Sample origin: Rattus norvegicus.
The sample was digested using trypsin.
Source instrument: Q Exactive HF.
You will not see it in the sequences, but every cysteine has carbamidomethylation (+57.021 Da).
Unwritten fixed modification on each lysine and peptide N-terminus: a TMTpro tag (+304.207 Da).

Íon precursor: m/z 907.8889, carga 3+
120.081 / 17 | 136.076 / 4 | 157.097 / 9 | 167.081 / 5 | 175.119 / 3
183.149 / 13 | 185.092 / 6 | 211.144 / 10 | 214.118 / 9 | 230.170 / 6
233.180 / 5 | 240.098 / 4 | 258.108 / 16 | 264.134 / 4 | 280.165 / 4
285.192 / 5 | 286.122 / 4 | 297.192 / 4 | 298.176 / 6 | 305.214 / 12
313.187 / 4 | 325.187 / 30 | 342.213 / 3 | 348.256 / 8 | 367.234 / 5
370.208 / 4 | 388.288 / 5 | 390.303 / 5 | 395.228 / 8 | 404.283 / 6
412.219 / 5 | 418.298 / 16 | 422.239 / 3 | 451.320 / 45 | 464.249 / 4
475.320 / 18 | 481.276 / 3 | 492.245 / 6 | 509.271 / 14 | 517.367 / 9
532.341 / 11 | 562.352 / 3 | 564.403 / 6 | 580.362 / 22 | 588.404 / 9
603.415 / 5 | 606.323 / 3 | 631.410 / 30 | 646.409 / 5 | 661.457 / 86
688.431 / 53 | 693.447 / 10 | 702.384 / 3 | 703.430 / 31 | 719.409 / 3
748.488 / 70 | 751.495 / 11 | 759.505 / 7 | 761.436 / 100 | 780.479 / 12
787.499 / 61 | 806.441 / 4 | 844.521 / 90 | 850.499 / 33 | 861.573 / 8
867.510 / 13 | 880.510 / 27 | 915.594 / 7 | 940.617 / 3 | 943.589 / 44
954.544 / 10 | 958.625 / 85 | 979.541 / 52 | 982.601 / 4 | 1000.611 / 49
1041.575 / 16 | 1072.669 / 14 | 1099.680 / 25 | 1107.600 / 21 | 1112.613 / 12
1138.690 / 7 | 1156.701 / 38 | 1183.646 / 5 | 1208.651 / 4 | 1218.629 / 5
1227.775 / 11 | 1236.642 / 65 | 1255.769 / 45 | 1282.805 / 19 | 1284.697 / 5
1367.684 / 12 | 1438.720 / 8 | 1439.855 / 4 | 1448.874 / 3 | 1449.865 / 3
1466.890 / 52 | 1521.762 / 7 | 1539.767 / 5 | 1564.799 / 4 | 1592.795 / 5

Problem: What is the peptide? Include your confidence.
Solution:
* AVGVGVGVGVGVPSPLNPISPLK [98%]

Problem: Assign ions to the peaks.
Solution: {"b_7": 844.521, "y_3": 661.457, "y_6": 958.625, "y_4": 748.488, "b_6": 787.499, "b_5": 688.431, "y_11": 1466.890, "b_9": 1000.611, "y_1": 451.320, "b_12": 1255.769, "b_8": 943.589, "b_11": 1156.701, "b_4": 631.410, "PLN internal": 325.187, "b_10": 1099.680, "y_9": 1282.805, "b_2": 475.320, "PSPLN internal": 509.271, "y_7": 1072.669, "PL-CO internal": 183.149, "whole tag": 305.214, "a_12": 1227.775, "b_3": 532.341, "PL internal": 211.144, "GVG internal": 214.118, "VG internal": 157.097, "a_1": 348.256, "PSPL internal": 395.228, "y_5": 861.573, "a_6": 759.505, "b_11-H2O": 1138.690, "a_8": 915.594, "SPL internal": 298.176, "PS internal": 185.092, "y_2": 564.403, "SPLN internal": 412.219, "PS-H2O internal": 167.081, "a_4": 603.415, "b_14": 1439.855, "b_9-H2O": 982.601, "SPL-H2O internal": 280.165, "VGVG internal": 313.187, "y_11-NH3": 1449.865, "PSPLNP internal": 606.323, "PLNP internal": 422.239, "y_6-H2O": 940.617, "y_11-H2O": 1448.874}

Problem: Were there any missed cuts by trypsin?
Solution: Zero.

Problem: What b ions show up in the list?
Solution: b2, b3, b4, b5, b6, b7, b8, b9, b10, b11, b12 and b14.